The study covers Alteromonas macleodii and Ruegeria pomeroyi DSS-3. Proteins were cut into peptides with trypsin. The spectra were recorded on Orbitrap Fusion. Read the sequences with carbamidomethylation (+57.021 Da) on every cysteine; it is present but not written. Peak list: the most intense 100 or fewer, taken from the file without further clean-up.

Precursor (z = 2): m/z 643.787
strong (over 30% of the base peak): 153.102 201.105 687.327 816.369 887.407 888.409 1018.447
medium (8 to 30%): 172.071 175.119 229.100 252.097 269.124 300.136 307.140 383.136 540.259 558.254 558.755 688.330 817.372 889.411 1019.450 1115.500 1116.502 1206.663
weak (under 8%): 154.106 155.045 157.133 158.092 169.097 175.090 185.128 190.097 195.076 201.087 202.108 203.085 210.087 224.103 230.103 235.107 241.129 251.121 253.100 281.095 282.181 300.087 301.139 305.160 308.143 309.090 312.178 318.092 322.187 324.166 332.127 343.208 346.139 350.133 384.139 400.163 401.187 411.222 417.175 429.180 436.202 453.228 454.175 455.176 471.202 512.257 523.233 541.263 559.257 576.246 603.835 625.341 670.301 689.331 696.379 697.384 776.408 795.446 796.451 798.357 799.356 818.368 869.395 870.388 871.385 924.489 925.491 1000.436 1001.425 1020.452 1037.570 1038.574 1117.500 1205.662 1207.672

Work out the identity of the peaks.
y1 +R 175.119
y2 +F 322.187
y3 +M 453.228
y4 +S 540.259
y5 +F 687.327
y6 +E 816.369
y7 +A 887.407
y8 +M 1018.447
y9 +P 1115.500
y9^2 558.254
b2 +GN 172.071
b3 +P 269.124
b4 +M 400.163
b5 +A 471.202
y1-17 158.092
y2-17 305.160
y3-17 436.202
y4-17 523.233
y5-17 670.301
y6-18 798.357
y7-18 869.395
y7-17 870.388
y8-18 1000.436
y8-17 1001.425
b2-17 155.045
b3-17 252.097
b4-17 383.136
b5-17 454.175
a3 241.129
internal MA-28 175.090
internal AE 201.087
internal PM-28 201.105
internal MA 203.085
internal PM 229.100
internal FS 235.107
internal PMA 300.136
internal MAE 332.127
internal PMAE 429.180
internal PMAEF 576.246
internal PM-28 13C 202.108
internal PM 13C 230.103
b3-17 13C 253.100
internal PMA 13C 301.139
b4-17 13C 384.139
b5-17 13C 455.176
y4 13C 541.263
y9^2 13C 558.755
y9^2 13C2 559.257
y5 13C 688.330
y5 13C2 689.331
y6-18 13C 799.356
y6 13C 817.372
y7-17 13C 871.385
y7 13C 888.409
y7 13C2 889.411
y8 13C 1019.450
y8 13C2 1020.452
y9 13C 1116.502
y9 13C2 1117.500

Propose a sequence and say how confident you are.
GNPMAEFSMFR
Certainty: high, 99%

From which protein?
Invasion associated family protein (SPO1933, Q5LS37, Ruegeria pomeroyi), residues 111 to 121.

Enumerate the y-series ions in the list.
y1, y2, y3, y4, y5, y6, y7, y8 and y9.

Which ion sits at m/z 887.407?
Peak at m/z 887.407, assigned y7: the last 7 residues (AEFSMFR), charge 1+.